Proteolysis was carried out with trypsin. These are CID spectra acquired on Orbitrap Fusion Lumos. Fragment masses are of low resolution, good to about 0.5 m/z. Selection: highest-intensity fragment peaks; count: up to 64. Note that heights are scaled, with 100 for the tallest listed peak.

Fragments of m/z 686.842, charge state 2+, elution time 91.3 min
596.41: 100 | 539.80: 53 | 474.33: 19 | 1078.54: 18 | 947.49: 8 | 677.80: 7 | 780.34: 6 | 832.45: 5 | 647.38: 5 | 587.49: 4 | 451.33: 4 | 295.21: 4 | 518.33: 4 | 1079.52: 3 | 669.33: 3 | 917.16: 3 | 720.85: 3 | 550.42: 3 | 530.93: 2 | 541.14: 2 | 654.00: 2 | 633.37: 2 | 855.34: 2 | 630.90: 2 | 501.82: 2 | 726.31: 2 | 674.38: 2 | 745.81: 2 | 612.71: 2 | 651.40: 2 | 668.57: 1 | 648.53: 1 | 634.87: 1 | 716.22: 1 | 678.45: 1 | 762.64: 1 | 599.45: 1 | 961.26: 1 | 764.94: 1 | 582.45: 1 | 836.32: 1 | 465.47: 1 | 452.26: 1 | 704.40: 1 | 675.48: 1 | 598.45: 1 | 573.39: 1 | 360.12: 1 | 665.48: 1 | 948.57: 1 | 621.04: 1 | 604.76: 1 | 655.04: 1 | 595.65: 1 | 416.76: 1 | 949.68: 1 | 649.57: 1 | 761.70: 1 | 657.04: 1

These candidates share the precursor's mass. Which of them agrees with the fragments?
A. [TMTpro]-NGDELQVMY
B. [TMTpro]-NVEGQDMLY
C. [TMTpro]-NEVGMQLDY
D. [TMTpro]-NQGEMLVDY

Final answer: B, [TMTpro]-NVEGQDMLY. How many b and y ions does each candidate match? 2 for A, 11 for B, 4 for C and 1 for D.

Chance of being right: 0.99
Labelled peaks:
  295.21 y2+
  541.14 y4+
  669.33 y5+
  726.31 y6+
  855.34 y7+
  518.33 b2+
  647.38 b3+
  832.45 b5+
  947.49 b6+
  1078.54 b7+
  677.80 prec-H2O++
  648.53 b3+ M+1
  948.57 b6+ M+1
  1079.52 b7+ M+1